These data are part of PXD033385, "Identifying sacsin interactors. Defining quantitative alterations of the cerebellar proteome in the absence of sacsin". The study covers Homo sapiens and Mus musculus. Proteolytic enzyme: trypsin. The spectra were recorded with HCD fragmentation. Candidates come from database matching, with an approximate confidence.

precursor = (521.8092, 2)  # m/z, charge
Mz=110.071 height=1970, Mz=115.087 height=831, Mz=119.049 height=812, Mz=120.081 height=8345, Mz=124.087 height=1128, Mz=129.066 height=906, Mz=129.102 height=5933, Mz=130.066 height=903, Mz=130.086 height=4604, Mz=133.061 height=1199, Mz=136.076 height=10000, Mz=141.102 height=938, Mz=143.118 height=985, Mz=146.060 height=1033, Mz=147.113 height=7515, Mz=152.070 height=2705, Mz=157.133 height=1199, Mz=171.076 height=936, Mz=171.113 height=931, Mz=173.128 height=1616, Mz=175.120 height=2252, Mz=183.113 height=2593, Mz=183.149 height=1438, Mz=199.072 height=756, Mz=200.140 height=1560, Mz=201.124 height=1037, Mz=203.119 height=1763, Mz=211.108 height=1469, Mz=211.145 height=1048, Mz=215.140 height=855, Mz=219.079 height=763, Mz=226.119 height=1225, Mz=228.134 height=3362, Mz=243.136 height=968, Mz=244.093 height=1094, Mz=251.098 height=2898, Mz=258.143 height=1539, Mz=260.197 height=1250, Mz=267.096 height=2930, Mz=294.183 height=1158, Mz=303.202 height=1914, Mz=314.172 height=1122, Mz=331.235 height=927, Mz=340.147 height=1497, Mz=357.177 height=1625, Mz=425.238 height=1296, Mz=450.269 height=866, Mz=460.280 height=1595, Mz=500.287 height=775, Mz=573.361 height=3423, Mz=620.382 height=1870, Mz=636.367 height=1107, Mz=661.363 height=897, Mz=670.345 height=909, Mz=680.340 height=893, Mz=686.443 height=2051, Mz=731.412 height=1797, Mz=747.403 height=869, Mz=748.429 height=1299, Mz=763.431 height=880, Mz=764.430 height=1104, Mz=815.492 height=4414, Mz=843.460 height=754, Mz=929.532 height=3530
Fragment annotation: 129.10 [y1-H2O], 130.09 [y1-NH3], 147.11 [y1], 200.14 [a2], 211.11 [b2-NH3], 228.13 [b2], 260.20 [y2], 314.17 [internal LEA], 331.24 [y3], 340.15 [b3-NH3], 357.18 [b3], 460.28 [y4], 573.36 [y5], 686.44 [y6], 815.49 [y7], 929.53 [y8]
Assignment: LNELLEAIK - 99%
Precursor mass error: -3.0 ppm; Bond coverage: 8 of 8; Observed mass: 1041.604 Da